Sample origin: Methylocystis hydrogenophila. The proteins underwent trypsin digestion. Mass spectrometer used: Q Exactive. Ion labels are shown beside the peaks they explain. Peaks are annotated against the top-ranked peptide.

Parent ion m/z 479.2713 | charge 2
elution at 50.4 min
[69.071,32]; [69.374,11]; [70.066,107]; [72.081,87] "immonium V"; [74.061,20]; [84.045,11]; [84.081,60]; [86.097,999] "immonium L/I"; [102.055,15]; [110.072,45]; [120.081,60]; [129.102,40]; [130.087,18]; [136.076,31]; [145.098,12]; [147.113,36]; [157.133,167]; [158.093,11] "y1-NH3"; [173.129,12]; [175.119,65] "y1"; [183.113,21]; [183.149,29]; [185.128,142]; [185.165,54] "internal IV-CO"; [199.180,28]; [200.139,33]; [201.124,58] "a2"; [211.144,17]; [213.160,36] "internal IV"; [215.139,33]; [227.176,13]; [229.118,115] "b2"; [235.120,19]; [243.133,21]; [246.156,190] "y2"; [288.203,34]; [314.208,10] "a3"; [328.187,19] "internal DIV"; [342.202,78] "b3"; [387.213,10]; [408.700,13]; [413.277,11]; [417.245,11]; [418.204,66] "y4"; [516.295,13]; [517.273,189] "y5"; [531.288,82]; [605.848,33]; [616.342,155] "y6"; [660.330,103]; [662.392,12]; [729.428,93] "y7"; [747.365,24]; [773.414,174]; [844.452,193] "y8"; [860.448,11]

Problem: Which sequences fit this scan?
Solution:
  IDIVVGDAR: 99%

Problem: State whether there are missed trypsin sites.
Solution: No.